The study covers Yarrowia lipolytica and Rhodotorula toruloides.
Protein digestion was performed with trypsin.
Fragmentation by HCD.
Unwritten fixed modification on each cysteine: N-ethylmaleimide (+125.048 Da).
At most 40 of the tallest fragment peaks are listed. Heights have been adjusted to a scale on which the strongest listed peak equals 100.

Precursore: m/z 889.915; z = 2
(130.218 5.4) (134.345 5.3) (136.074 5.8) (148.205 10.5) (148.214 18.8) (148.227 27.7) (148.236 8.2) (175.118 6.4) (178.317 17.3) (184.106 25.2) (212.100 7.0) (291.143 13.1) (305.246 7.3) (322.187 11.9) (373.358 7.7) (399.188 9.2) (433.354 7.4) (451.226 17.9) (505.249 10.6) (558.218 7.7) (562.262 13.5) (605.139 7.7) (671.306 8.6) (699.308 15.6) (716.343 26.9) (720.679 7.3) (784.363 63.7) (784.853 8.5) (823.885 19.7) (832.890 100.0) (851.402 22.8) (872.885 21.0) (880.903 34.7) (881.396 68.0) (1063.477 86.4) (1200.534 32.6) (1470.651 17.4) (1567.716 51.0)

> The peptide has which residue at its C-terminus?
Arginine [R].

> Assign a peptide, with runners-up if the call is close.
NPPGNVHPDWVDEFR
P(correct): 0.99

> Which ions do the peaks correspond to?
y1 +R at 175.118 | y2 +F at 322.187 | y3 +E at 451.226 | y6 +WVD at 851.402 | y8 +PD at 1063.477 | y9 +H at 1200.534 | y13 at 1567.716 | y13++ at 784.363 | y14++ +P at 832.890 | b2 +NP at 212.100 | b7 at 716.343 | y14-H2O++ at 823.885 | b3-H2O at 291.143 | b6-NH3 at 562.262 | a2 at 184.106 | prec-H2O++ at 880.903 | prec-NH3++ at 881.396 | PGNVH internal at 505.249

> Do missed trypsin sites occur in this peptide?
None present.

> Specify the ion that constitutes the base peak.
m/z 832.890 is identified as y14++, representing the last 14 residues (PPGNVHPDWVDEFR), charge 2+.

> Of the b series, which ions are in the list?
b2 and b7.